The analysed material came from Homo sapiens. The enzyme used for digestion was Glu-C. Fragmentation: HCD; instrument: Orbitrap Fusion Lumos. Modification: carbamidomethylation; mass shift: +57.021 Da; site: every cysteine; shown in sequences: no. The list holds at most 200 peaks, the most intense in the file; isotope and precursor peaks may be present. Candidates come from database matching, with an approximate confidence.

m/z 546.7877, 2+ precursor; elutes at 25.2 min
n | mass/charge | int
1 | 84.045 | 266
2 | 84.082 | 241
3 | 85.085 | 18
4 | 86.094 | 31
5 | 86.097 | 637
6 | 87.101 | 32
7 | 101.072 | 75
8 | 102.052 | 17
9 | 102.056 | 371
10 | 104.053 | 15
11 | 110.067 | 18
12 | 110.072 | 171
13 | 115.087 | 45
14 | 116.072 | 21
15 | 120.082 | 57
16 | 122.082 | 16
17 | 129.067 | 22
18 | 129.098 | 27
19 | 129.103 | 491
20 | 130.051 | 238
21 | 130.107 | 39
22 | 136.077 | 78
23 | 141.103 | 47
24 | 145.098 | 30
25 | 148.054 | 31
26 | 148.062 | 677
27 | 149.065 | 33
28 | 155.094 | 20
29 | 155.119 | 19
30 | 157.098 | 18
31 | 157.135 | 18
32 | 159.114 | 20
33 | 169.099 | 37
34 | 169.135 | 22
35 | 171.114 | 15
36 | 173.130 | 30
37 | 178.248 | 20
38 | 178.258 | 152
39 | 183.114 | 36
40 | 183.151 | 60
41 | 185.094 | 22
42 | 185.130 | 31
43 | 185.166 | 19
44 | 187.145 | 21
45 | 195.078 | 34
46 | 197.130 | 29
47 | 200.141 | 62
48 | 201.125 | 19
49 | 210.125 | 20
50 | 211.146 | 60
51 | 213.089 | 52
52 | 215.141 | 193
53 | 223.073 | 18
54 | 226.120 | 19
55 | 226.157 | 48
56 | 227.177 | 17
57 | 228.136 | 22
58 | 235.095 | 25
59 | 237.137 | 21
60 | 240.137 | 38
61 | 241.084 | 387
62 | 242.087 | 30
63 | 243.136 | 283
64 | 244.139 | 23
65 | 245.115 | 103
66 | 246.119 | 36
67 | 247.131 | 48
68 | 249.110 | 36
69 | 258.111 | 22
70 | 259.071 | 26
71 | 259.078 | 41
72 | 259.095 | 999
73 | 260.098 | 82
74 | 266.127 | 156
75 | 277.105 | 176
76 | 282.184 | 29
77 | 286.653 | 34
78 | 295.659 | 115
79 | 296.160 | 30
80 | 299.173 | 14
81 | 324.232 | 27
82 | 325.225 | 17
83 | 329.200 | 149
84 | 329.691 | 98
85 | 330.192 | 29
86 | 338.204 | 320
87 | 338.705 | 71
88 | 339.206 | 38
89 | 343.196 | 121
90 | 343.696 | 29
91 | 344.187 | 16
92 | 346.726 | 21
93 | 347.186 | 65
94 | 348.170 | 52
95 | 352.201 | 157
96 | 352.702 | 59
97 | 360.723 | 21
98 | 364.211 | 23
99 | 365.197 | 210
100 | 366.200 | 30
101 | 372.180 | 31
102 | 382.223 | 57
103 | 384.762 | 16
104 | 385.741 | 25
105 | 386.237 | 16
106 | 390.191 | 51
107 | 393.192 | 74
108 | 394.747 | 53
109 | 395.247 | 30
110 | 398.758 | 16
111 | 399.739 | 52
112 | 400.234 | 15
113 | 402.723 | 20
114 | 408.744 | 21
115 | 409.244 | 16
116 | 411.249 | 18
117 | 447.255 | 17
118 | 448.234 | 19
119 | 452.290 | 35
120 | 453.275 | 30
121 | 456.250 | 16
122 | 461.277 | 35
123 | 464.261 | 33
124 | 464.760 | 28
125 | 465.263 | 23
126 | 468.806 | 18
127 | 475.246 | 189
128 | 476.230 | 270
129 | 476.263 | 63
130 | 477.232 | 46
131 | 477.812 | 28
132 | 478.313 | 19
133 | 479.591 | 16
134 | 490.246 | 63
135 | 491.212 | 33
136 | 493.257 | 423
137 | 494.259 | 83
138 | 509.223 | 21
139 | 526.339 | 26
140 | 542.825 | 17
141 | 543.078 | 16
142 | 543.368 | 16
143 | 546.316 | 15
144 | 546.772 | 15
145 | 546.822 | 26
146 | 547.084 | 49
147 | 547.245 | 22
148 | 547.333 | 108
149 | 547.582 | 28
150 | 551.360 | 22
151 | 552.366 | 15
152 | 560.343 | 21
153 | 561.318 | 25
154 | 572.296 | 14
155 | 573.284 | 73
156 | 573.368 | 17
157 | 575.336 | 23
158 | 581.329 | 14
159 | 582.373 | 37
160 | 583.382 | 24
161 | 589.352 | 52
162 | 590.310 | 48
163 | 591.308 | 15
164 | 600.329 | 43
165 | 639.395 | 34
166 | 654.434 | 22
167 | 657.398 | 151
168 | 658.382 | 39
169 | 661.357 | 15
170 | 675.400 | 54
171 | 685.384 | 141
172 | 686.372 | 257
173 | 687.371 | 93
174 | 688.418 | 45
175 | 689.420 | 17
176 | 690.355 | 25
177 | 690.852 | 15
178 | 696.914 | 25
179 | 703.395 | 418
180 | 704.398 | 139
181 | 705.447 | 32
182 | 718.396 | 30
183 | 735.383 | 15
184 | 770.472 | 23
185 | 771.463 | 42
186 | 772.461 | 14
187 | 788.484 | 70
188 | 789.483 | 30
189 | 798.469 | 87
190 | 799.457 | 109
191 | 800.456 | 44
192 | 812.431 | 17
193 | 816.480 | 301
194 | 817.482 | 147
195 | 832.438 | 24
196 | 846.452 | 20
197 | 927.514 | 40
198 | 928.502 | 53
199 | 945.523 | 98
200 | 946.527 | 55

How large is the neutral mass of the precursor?
Evaluating 2 × (m/z − 1.00728) gives 1091.561 Da.

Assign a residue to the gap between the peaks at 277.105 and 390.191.
Gap of 113.086 observed, consistent with residue mass 113.084 for leucine or isoleucine (L/I).

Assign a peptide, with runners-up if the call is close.
QVHQPLLEE (99%)

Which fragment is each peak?
  84.045 imm. E-H2O
  86.097 imm. L/I
  87.101 imm. L/I M+1
  101.072 a1
  102.056 imm. E
  110.072 imm. H
  130.051 y1-H2O
  148.062 y1
  149.065 y1 M+1
  183.151 int(PL-CO)
  200.141 a2
  210.125 b2-H2O
  211.146 int(PL)
  215.141 int(LE-CO)
  226.120 int(QP)
  227.177 int(LL)
  228.136 b2
  237.137 int(VH)
  243.136 int(LE)
  244.139 int(LE) M+1
  247.131 b4²⁺
  259.095 y2-H2O
  260.098 y2-H2O M+1
  266.127 int(HQ)
  277.105 y2
  286.653 b5-H2O²⁺
  295.659 b5²⁺
  296.160 b5²⁺ M+1
  324.232 int(PLL)
  339.206 int(QPL)
  343.196 b6-H2O²⁺
  343.696 b6-H2O²⁺ M+1
  347.186 b3-H2O
  348.170 b3-NH3
  352.201 b6²⁺
  352.702 b6²⁺ M+1
  365.197 b3
  366.200 b3 M+1
  372.180 y3-H2O
  390.191 y3
  399.739 b7-H2O²⁺
  400.234 b7-NH3²⁺
  408.744 b7²⁺
  409.244 b7²⁺ M+1
  452.290 int(QPLL)
  453.275 int(PLLE)
  464.261 b8-H2O²⁺
  464.760 b8-H2O²⁺ M+1
  465.263 a4
  475.246 b4-H2O
  476.230 b4-NH3
  476.263 int(HQPL)
  477.232 b4-NH3 M+1
  493.257 b4
  494.259 b4 M+1
  572.296 b5-H2O
  573.284 b5-NH3
  590.310 b5
  591.308 b5 M+1
  600.329 y5
  675.400 a6
  685.384 b6-H2O
  686.372 b6-NH3
  687.371 b6-NH3 M+1
  703.395 b6
  704.398 b6 M+1
  788.484 a7
  789.483 a7 M+1
  798.469 b7-H2O
  799.457 b7-NH3
  800.456 b7-NH3 M+1
  816.480 b7
  817.482 b7 M+1
  927.514 b8-H2O
  928.502 b8-NH3
  945.523 b8
  946.527 b8 M+1

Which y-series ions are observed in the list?
y1, y2, y3 and y5.